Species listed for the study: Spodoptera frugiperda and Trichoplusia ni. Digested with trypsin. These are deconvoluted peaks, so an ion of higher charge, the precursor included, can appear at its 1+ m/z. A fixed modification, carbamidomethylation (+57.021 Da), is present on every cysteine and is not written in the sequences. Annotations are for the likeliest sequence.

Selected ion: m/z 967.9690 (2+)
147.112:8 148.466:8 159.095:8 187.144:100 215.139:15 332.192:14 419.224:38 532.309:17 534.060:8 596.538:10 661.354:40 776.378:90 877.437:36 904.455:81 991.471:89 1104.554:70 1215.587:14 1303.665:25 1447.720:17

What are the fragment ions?
187.144,a2+
776.378,y8+
991.471,y10+
1104.554,y11+
661.354,y7+
419.224,y5+
877.437,y9+
1303.665,y13+
1447.720,y15+
532.309,y6+
215.139,b2+
1215.587,y12-NH3+
332.192,y4+
147.112,y1+

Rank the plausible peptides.
1. TIEGSGSAQINTN[Deamidated]ELSGGAK | 98%

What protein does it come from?
Dynamin (LOC118263130, A0A9R0CVM1, Spodoptera frugiperda), residues 344 to 363; it is shared, with other genes numbering 2.

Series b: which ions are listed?
b2.

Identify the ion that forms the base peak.
The ion observed at m/z 187.144 is a2+. It represents the first 2 residues (TI), charge 1+, minus CO.

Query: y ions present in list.
y1, y4, y5, y6, y7, y8, y9, y10, y11, y13 and y15.